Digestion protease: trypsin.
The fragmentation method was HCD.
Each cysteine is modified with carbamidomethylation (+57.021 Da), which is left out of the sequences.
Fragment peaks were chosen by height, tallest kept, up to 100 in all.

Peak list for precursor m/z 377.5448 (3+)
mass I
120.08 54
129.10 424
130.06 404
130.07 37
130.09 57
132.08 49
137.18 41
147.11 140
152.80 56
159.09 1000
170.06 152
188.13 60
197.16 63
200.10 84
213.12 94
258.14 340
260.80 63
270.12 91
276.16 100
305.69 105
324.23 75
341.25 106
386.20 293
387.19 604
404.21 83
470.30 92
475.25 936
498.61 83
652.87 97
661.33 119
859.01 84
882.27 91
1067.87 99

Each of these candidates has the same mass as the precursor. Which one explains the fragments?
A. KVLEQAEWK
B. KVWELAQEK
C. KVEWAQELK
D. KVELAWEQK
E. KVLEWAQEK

Best fit: E
b and y ions with a match: 4 for A, 4 for B, 1 for C, 4 for D and 7 for E.

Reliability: 0.99
Annotated peaks: 129.10 y1-H2O; 130.09 y1-NH3; 147.11 y1; 159.09 Imm-W; 200.10 AQ internal; 258.14 y2-H2O; 276.16 y2; 324.23 b3-NH3; 341.25 b3; 386.20 y3-H2O; 387.19 y3-NH3; 404.21 y3; 470.30 b4; 475.25 y4; 661.33 y5